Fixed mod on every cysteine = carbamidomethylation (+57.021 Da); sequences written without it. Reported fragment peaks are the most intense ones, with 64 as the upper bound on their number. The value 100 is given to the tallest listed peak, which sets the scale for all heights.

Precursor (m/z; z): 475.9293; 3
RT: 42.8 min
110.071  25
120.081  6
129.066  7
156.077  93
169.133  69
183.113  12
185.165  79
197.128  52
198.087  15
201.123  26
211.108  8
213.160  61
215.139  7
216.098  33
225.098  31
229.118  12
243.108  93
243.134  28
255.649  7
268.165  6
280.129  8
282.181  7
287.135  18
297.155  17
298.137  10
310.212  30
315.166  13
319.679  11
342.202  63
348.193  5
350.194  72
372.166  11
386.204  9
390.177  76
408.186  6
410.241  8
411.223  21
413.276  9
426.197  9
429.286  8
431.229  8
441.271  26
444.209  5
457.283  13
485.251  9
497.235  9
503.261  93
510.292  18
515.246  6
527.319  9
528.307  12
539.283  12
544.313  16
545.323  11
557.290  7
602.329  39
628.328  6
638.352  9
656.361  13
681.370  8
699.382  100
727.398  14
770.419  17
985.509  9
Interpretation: VLEVSQAPVIFSH (prob. 99%)
Chemical formula: C66H104N16O19
Theoretical neutral mass: 1424.7664 Da
Mass error: -0.2 ppm
Intensity explained: 88%
From protein: Dipeptidase 3 (DPEP3, Q9H4B8)
Location: 278-290
Organism: Homo sapiens
Neutral mass: 1424.766 Da
Assigned peaks: 110.071: immonium H, 120.081: immonium F, 156.077: y1, 169.133: internal PV-CO, 185.165: a2, 197.128: internal PV, 198.087: internal SQ-H2O, 201.123: internal EV-CO, 211.108: internal EV-H2O, 213.160: b2, 215.139: internal LE-CO, 216.098: internal SQ, 225.098: y2-H2O, 229.118: internal EV, 243.108: y2, 243.134: internal LE, 268.165: internal APV, 287.135: internal SQA, 297.155: internal QAP, 310.212: internal PVI, 315.166: internal VSQ, 342.202: b3, 348.193: internal IFS, 350.194: y6++, 372.166: y3-H2O, 386.204: internal VSQA, 390.177: y3, 413.276: a4, 441.271: b4, 444.209: internal EVSQ, 457.283: internal PVIF, 485.251: y4-H2O, 503.261: y4, 510.292: b5-H2O, 528.307: b5, 544.313: internal PVIFS, 602.329: y5, 638.352: b6-H2O, 656.361: b6, 681.370: y6-H2O, 699.382: y6, 727.398: b7, 770.419: y7, 985.509: y9

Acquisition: The sample derives from Homo sapiens. Fragmentation technique: HCD.